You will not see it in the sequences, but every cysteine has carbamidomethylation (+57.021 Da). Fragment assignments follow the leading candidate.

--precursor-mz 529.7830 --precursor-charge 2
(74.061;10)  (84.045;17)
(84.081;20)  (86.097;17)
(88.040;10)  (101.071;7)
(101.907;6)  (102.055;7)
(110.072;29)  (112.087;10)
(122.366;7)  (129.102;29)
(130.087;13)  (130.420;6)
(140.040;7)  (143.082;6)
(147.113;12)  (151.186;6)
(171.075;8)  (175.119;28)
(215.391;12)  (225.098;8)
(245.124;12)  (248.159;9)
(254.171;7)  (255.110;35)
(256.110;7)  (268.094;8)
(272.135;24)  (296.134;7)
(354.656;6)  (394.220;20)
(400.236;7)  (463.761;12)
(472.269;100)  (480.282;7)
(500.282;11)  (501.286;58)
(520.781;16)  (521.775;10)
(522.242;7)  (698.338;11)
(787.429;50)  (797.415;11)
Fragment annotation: 175.12 y1 +R | 787.43 y7 | 394.22 y7^2 | 472.27 y8^2 +R | 272.14 b2 +DR | 797.42 b7 | 245.12 y2-17 | 463.76 y8-17^2 | 255.11 b2-17 | 88.04 a1 | 520.78 prec-18^2 | 74.06 imm(T) | 84.05 imm(E-18) | 102.06 imm(E) | 112.09 imm(R-17)
Possible identities:
1. DRPETVVSR | 99%
Modified residues: none
Error: -0.2 ppm
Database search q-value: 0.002
Source protein: Leucine zipper protein 1 (LUZP1, Q86V48)
Location: 868-876
Protein's organism: Homo sapiens
Observed mass: 1057.551 Da
Order taken from the database: P3-V7

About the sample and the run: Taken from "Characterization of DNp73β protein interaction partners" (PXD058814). The origin of the sample is Homo sapiens. The sample: strain: Saos-2; material: cells; extract: co-immunoprecipitate. Cleavage enzyme: trypsin. These are HCD spectra acquired on Q Exactive HF.